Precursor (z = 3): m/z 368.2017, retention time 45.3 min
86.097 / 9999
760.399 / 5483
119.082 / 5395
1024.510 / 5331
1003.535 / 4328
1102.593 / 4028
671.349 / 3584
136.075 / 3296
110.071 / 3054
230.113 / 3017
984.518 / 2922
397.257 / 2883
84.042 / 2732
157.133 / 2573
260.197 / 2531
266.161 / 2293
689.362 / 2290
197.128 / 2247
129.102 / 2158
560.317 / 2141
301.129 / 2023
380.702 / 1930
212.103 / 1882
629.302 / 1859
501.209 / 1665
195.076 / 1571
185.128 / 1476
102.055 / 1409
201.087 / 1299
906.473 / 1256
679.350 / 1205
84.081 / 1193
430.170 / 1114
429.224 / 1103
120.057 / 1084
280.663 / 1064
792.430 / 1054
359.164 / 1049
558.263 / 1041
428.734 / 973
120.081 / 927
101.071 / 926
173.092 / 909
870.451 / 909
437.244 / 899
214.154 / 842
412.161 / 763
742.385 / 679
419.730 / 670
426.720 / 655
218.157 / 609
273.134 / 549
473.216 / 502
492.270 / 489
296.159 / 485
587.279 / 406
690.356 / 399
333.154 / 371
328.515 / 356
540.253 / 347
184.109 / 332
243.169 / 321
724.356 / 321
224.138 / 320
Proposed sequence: TQLAEYHKL
Certainty: almost certain
Alternative assignments: nothing close
Molecular formula: C50H79N13O15
Theoretical neutral mass: 1101.5819 Da
Precursor mass error: +1.3 ppm
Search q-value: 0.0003
Source protein: Kinetochore protein NDC80 homolog (NDC80, O14777)
Organism: Homo sapiens
Observed mass: 1101.583 Da
Order not fixed by the main ion series: T1-Q2, K8-L9
Peaks accounted for: y2 (260.20), y3 (397.26), y4 (560.32), y4++ (280.66), y5 (689.36), y6 (760.40), y6++ (380.70), y7++ (437.24), b2 (230.11), y2-NH3 (243.17), y5-H2O (671.35), y6-H2O (742.39), y7-NH3++ (428.73), y8-NH3 (984.52), y8-H2O++ (492.27), b2-H2O (212.10), p (1102.59), int. LA-CO (157.13), int. AE-CO (173.09), int. LA (185.13), int. AE (201.09), int. HK (266.16), int. YH-CO (273.13), int. YH (301.13), int. EYH-H2O (412.16), int. YHK (429.22), int. EYH (430.17), int. AEYH (501.21), int. EYHK (558.26), immonium K-NH3 (84.08), immonium L/I (86.10), immonium Q (101.07), immonium E (102.06), immonium H (110.07), immonium Y (136.08)

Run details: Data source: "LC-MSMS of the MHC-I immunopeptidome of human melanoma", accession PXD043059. The specimen is from Homo sapiens. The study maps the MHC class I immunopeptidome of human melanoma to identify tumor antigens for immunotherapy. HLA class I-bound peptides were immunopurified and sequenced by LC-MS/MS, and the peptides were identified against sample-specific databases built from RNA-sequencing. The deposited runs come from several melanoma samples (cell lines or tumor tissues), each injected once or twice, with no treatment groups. Recorded for this sample: extract: MHC class I immunoprecipitated peptides. These peptides were analyzed without prior protease digestion. Acquisition instrument: orbitrap.